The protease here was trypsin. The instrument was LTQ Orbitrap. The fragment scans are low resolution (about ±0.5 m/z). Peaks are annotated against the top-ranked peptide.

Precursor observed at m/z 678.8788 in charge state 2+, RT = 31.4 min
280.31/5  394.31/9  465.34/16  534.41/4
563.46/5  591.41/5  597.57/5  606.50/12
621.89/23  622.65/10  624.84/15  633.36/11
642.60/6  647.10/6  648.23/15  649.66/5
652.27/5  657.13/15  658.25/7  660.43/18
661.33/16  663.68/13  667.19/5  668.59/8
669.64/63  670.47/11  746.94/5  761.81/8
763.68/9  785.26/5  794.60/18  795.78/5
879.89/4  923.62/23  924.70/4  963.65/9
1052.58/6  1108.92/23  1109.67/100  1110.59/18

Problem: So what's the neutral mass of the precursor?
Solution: Take the m/z, subtract 1.00728, multiply what remains by 2, and you get 1355.743 Da.

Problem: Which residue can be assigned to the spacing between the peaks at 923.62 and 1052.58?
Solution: Between the peaks lies a gap of 128.96, matching glutamate (E), for which the residue mass is 129.04.

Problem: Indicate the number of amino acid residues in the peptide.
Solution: 12 residues.

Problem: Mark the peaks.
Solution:
- y_2, 280.31
- y_3, 394.31
- y_4, 465.34
- y_7, 794.60
- y_8, 923.62
- y_9, 1052.58
- y_10, 1109.67
- b_5, 563.46
- b_7, 763.68
- b_9, 963.65
- prec-H2O²⁺, 669.64
- y_7 iso1, 795.78
- y_8 iso1, 924.70
- y_10 iso1, 1110.59

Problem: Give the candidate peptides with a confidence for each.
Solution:
#1 IK[Label:13C(6)]GEELSEANVR[Label:13C(6)], 99%

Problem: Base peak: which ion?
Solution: Ion: y_10. m/z: 1109.67. Corresponds to the last 10 residues (GEELSEANVR), charge 1+.

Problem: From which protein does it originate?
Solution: Dynactin subunit 1 (Dctn1, O08788), residues 961 to 972.

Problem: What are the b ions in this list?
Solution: b5, b7 and b9.

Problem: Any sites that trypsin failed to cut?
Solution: The peptide contains none.